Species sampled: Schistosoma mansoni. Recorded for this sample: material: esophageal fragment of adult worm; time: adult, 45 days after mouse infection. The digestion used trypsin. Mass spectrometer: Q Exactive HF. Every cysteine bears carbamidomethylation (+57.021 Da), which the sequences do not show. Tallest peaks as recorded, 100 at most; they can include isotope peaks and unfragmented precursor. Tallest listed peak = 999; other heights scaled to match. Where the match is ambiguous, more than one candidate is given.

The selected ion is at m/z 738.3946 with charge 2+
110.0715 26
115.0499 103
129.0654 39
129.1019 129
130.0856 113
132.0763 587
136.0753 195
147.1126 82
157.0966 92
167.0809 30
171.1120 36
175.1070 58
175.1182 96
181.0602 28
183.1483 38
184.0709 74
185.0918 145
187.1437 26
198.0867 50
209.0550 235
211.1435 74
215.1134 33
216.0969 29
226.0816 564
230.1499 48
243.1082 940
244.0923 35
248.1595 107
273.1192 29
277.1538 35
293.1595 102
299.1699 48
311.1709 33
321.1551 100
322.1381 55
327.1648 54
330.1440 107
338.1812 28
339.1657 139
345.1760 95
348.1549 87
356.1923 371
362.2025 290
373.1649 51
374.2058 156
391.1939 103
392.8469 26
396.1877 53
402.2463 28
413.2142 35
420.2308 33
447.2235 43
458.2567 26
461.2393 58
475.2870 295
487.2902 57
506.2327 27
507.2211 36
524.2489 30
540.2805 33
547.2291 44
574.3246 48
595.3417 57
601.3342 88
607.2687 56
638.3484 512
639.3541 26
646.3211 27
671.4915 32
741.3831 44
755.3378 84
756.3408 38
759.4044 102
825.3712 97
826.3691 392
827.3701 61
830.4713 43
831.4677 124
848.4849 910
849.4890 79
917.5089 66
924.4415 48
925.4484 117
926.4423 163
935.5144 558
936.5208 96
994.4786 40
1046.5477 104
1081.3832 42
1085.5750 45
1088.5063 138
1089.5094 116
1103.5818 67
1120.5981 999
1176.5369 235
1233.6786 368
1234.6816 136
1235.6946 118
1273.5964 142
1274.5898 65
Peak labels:
147.11	y1
248.16	y2
362.20	y3
475.29	y4
638.35	y5
848.48	y7
935.51	y8
1120.60	y10
1233.68	y11
243.11	b2
356.19	b3
413.21	b4
129.10	y1-H2O
130.09	y1-NH3
230.15	y2-H2O
345.18	y3-NH3
458.26	y4-NH3
830.47	y7-H2O
917.51	y8-H2O
1046.55	y9-NH3
226.08	b2-NH3
338.18	b3-H2O
339.17	b3-NH3
396.19	b4-NH3
524.25	b5-NH3
215.11	a2
157.10	internal-SP-CO
167.08	internal-SP-H2O
171.11	internal-LG
183.15	internal-PL-CO
185.09	internal-SP
198.09	internal-QS-H2O
211.14	internal-PL
216.10	internal-QS
273.12	internal-GQS
277.15	internal-LY
299.17	internal-QLG
374.21	internal-PLY
461.24	internal-SPLY
487.29	internal-PLYL
601.33	internal-PLYLN
136.08	immonium Y
639.35	y5 isotope
849.49	y7 isotope
936.52	y8 isotope
1234.68	y11 isotope
1235.69	y11 2nd isotope
ID: NQLGQSPLYLNTK, firm, 99%
Monoisotopic mass: 1474.7780 Da | Precursor mass error: -2.3 ppm | Cleavages seen: 10 of 12 | From protein: MFS domain-containing protein (A0A3Q0KP03) | Precursor neutral mass: 1474.775 Da
Probable co-eluting peptide: TTPSYVAFTDSER (2+, m/z 737.35): y1 175.12, y3 391.19, y5 607.27, y7 825.37, y8 924.44